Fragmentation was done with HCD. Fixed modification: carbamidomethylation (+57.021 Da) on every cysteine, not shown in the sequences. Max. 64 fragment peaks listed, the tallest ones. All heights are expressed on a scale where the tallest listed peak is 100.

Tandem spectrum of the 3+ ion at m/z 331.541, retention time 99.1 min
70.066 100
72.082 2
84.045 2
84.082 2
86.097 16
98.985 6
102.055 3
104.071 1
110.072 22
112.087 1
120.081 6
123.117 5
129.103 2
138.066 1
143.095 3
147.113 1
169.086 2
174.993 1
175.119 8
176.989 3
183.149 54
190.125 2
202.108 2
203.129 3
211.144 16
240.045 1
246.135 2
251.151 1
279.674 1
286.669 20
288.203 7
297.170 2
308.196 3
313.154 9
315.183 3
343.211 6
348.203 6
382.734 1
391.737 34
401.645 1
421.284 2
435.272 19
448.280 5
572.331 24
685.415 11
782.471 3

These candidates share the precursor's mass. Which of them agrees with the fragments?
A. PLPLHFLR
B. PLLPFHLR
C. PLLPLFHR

Choice A (PLPLHFLR). Matched ions (b and y): 14 for A, 9 for B and 8 for C.

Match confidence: 99%
Matched peaks: {"175.119": "y1", "288.203": "y2", "435.272": "y3", "572.331": "y4", "286.669": "y4(2+)", "685.415": "y5", "343.211": "y5(2+)", "782.471": "y6", "391.737": "y6(2+)", "448.280": "y7(2+)", "211.144": "b2", "308.196": "b3", "421.284": "b4", "279.674": "b5(2+)", "183.149": "a2", "251.151": "LH internal", "348.203": "PLH internal", "70.066": "immonium P", "86.097": "immonium L/I", "110.072": "immonium H", "112.087": "immonium R-NH3", "120.081": "immonium F"}